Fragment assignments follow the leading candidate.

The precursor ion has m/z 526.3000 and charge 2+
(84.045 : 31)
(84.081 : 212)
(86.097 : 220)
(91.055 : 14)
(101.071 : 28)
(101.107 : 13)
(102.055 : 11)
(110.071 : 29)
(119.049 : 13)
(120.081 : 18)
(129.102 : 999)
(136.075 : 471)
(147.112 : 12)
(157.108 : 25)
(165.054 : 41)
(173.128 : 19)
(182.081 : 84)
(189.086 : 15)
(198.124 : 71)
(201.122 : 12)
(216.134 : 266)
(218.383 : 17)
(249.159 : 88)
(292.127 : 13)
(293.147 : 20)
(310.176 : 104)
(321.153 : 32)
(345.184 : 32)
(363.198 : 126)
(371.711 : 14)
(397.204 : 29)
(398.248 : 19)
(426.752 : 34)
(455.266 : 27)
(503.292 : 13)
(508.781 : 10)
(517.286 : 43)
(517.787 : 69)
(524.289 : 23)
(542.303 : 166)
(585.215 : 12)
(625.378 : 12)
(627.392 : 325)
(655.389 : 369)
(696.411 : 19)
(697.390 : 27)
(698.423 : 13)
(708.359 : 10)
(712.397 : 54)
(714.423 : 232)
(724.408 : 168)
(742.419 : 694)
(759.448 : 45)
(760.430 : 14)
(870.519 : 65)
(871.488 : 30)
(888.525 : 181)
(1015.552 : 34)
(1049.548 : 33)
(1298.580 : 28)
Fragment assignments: immonium Q-NH3 at 84.045 | immonium K-NH3 at 84.081 | immonium L/I at 86.097 | immonium Q at 101.071 | immonium K at 101.107 | immonium Y at 136.075 | SL-CO internal at 173.128 | y1 at 182.081 | SK-H2O internal at 198.124 | SL internal at 201.122 | SK internal at 216.134 | y2-NH3 at 293.147 | y2 at 310.176 | b7-NH3++ at 363.198 | b7++ at 371.711 | y3 at 397.204 | b3 at 398.248 | b8-H2O++ at 426.752 | b4 at 455.266 | precursor-H2O++ at 517.286 | precursor-NH3++ at 517.787 | b5-H2O at 524.289 | b5 at 542.303 | a6 at 627.392 | b6 at 655.389 | a7 at 714.423 | b7-H2O at 724.408 | b7 at 742.419 | b8 at 870.519
Shortlist:
1. RQLGSLSKY	secure, 99%
Theoretical neutral mass: 1050.5822 Da
Backbone bonds with an ion: 6 of 8
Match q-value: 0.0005
Species: Homo sapiens

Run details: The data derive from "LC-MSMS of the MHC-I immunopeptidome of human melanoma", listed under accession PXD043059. This sample is of Homo sapiens origin. Which protease was used? None; the peptides were measured undigested. Instrument: orbitrap.